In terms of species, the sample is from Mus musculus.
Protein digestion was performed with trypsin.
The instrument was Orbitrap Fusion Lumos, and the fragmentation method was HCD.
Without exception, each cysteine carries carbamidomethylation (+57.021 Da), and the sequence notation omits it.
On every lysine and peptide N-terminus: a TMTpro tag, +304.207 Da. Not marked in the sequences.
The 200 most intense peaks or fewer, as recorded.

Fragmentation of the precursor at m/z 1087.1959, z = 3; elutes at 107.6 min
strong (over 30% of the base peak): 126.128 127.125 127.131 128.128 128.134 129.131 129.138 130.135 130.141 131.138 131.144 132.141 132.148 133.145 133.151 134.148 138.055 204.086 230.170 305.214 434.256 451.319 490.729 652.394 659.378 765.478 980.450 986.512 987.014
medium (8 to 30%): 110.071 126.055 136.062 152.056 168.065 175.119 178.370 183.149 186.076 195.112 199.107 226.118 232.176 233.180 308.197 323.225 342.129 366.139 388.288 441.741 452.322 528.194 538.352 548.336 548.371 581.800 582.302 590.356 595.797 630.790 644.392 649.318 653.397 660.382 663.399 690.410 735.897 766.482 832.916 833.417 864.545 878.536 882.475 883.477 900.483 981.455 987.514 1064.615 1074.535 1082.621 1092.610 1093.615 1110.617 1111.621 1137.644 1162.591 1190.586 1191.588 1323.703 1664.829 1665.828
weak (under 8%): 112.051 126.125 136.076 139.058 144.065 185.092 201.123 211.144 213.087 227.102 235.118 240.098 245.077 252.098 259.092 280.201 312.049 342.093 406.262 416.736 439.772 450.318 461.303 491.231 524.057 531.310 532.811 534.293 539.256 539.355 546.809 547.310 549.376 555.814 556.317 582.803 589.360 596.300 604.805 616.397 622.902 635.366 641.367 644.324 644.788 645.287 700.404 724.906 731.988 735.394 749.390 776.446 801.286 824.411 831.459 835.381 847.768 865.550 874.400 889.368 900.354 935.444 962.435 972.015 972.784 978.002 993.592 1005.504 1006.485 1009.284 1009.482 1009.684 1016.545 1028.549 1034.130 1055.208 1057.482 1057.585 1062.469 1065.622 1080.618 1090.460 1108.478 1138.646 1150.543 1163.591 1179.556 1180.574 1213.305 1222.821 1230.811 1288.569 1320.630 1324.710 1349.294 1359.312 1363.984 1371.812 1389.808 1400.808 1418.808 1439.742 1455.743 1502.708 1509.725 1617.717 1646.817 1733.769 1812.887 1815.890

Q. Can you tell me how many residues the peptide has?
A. Peptide length = 24 residues.

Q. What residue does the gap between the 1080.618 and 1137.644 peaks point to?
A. It works out to 57.026, which fits glycine (G) (residue mass 57.021).

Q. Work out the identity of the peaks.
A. tag reporter (133.145) | tag reporter (132.141) | tag reporter (129.131) | tag reporter (132.148) | tag reporter (131.144) | tag reporter (128.128) | tag reporter (128.134) | tag reporter (134.148) | tag reporter (127.131) | tag reporter (131.138) | tag reporter (129.138) | tag reporter (130.135) | tag reporter (126.128) | tag reporter (127.125) | tag reporter (130.141) | tag reporter (133.151) | y3 (652.394) | b3-H3PO4 (659.378) | y1 (451.319) | y4 (765.478) | cleaved tag (305.214) | y16^2 isotope (987.014) | y16^2 (986.512) | b6-H3PO4 (980.450) | b1 (434.256) | b6-H3PO4^2 (490.729) | y2 (538.352) | y16^2 2nd isotope (987.514) | internal PPLPED (649.318) | internal PLP (308.197) | y13 isotope (1665.828) | y10 (1323.703) | y5 (864.545) | b8-H3PO4 isotope (1191.588) | b8-H3PO4 (1190.586) | b3-H3PO4 isotope (660.382) | y13 (1664.829) | b8-H3PO4^2 (595.797) | b6-H3PO4 isotope (981.455) | y4 isotope (766.482) | y3 isotope (653.397) | y8 (1137.644) | b2 (590.356) | y1 isotope (452.322) | internal PED (342.129) | y13^2 (832.916) | y13^2 isotope (833.417) | internal PEDGE (528.194) | y10 isotope (1324.710) | b8-H3PO4^2 isotope (596.300) | y16-NH3^2 (978.002) | b6-H3PO4^2 isotope (491.231) | y8 isotope (1138.646) | b11-H3PO4^2 (749.390) | internal PPLPE (534.293) | a1 (406.262) | y3-NH3 (635.366) | y5 isotope (865.550) | b8 (1288.569) | b7-H3PO4^2 (539.256) | b9-H3PO4^2 (644.324) | y6 (993.592) | y13-NH3^2 (824.411) | y13-H2O (1646.817) | b8^2 isotope (645.287) | y7 (1080.618) | b8^2 (644.788) | y2 isotope (539.355) | tag reporter (126.125)

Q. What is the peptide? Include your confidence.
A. ERS(ph)PGS(ph)PLPPLPEDGEGSEVINSK
Match confidence: very high

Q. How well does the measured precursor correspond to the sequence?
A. The calculated m/z comes out at 1087.1975, for an error of -1.5 ppm.